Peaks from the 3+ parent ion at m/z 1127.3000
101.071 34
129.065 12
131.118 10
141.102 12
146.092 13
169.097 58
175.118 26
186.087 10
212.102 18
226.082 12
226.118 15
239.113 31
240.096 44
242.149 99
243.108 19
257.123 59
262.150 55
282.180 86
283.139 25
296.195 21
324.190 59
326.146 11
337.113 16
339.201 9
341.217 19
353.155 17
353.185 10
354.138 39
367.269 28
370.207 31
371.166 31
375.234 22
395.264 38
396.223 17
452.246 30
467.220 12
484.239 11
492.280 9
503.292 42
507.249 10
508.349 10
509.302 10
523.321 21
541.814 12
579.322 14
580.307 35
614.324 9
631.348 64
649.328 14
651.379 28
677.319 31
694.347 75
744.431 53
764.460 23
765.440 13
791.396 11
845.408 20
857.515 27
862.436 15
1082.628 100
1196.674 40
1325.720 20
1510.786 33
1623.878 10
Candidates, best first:
1. QVIQQNPALLPALLQQLGQENPQLLQQISR isolated at M+1 [good, 85%]
2. anything else [speculative, 15%]
Share of listed intensity explained: 76%
Protein: UV excision repair protein RAD23 homolog A (RAD23A, P54725)
Species: Homo sapiens
Precursor neutral mass: 3378.878 Da (M+1 peak)
Labelled peaks: y1 = 175.118, y2 = 262.150, y3 = 375.234, y4 = 503.292, y5 = 631.348, y6 = 744.431, y7 = 857.515, y9 = 1082.628, y9(2+) = 541.814, y10 = 1196.674, y11 = 1325.720, y13 = 1510.786, y14 = 1623.878, b3 = 341.217, y5-17 = 614.324, b3-17 = 324.190, b4-17 = 452.246, b5-18 = 579.322, b5-17 = 580.307, b6-17 = 694.347, b7-17 = 791.396, b8-17 = 862.436, a1 = 101.071, internal PA-28 = 141.102, internal PA = 169.097, internal GQ = 186.087, internal NP = 212.102, internal PQ = 226.118, internal IQ = 242.149, internal QN = 243.108, internal QQ = 257.123, internal PAL = 282.180, internal NPA = 283.139, internal PQL = 339.201, internal IQQ = 370.207, internal QQN = 371.166, internal PALL = 395.264, internal NPAL = 396.223, internal PALLQ = 523.321, internal PALLQQ = 651.379

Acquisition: Species of origin: Homo sapiens. Conditions of this sample: material: breast tumor biopsy tissue; clinical group: breast adenocarcinoma. Peptides were generated by digestion with trypsin. Fragmentation = HCD.